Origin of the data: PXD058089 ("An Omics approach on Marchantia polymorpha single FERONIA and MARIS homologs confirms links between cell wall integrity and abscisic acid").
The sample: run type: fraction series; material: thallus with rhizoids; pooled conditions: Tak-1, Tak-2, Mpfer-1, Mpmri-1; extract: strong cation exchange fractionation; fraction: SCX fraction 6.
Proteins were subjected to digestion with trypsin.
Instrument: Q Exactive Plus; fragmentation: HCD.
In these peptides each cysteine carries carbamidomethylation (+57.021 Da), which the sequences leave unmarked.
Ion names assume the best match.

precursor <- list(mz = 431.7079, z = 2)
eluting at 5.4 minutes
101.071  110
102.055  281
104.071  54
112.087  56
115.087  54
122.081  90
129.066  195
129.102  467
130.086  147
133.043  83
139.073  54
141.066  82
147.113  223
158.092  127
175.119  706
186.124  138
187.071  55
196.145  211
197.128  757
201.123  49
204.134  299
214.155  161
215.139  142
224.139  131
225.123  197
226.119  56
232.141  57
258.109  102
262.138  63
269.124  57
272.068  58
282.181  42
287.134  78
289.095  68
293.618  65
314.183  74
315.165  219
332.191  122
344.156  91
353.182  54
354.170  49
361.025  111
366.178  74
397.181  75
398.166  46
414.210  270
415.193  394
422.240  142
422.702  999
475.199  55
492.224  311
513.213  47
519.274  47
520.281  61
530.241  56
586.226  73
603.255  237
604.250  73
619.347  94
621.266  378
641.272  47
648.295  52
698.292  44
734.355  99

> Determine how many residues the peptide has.
7 residues long.

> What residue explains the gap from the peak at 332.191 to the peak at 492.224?
The gap comes to 160.033. The residue that fits is cysteine (C) with carbamidomethylation, residue mass 160.031.

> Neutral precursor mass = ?
Mass (neutral) 861.401 Da, computed as (m/z − 1.00728) × 2.

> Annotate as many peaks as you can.
101.071 (a1+); 102.055 (Imm-E); 129.102 (y1-H2O+); 130.086 (y1-NH3+); 133.043 (Imm-C(cam)); 147.113 (y1+); 186.124 (y2-H2O+); 204.134 (y2+); 214.155 (a2+); 224.139 (b2-H2O+); 225.123 (b2-NH3+); 289.095 (internal CQ); 314.183 (y3-H2O+); 315.165 (y3-NH3+); 332.191 (y3+); 353.182 (b3-H2O+); 354.170 (b3-NH3+); 422.702 (parent-H2O++); 475.199 (y4-NH3+); 492.224 (y4+); 513.213 (b4-H2O+); 603.255 (y5-H2O+); 621.266 (y5+); 641.272 (b5-H2O+); 698.292 (b6-H2O+); 734.355 (y6+)

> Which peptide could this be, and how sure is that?
* QLECQGK, 99%

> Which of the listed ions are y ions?
y1, y2, y3, y4, y5 and y6.

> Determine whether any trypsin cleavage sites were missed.
Missed sites: 0.

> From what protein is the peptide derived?
Photosystem I reaction center subunit N, chloroplastic (AXG93_2779s1190, A0A176W4N1), residues 144 to 150.